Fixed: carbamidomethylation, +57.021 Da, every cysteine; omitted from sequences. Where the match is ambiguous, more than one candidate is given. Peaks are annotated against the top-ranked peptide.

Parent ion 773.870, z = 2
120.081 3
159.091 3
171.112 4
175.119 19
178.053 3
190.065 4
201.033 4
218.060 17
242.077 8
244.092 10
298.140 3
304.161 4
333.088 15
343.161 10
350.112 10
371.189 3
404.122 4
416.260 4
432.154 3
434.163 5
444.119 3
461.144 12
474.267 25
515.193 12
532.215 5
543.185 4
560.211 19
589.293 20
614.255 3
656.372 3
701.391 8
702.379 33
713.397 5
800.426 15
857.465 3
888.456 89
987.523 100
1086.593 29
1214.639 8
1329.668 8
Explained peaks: 159.091 [W immonium]; 171.112 [int(AV)]; 175.119 [y1]; 190.065 [a2]; 218.060 [b2]; 244.092 [int(DQ)]; 304.161 [y2]; 333.088 [b3]; 343.161 [int(DQV)]; 404.122 [int(CDQ)]; 444.119 [b4-NH3]; 461.144 [b4]; 474.267 [y4]; 532.215 [a5]; 543.185 [b5-NH3]; 560.211 [b5]; 589.293 [y5]; 702.379 [y6]; 888.456 [y7]; 987.523 [y8]; 1086.593 [y9]; 1214.639 [y10]; 1329.668 [y11]
Top candidate: GCDQVVWLDAVER
Assignment confidence: almost certain
PTMs: only the fixed ones
Elemental formula: C66H103N19O22S
Calculated monoisotopic mass: 1545.7246 Da
Intensity explained: 82%
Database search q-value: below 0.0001
From protein: Branched-chain-amino-acid aminotransferase (RAM_11100, A0A9R0U7N7)
Residues: 191-203
Organism: Amycolatopsis mediterranei
Residues whose order the peaks leave open: G1-C2, A10-V11

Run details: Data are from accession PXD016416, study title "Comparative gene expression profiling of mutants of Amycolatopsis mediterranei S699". Taxonomy: Amycolatopsis mediterranei S699. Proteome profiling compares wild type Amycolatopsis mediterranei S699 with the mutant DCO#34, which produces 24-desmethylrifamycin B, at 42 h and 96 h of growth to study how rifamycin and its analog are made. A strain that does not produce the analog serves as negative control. Recorded for this sample: material: cells. The digest was prepared with trypsin. The instrument in this experiment was Q Exactive.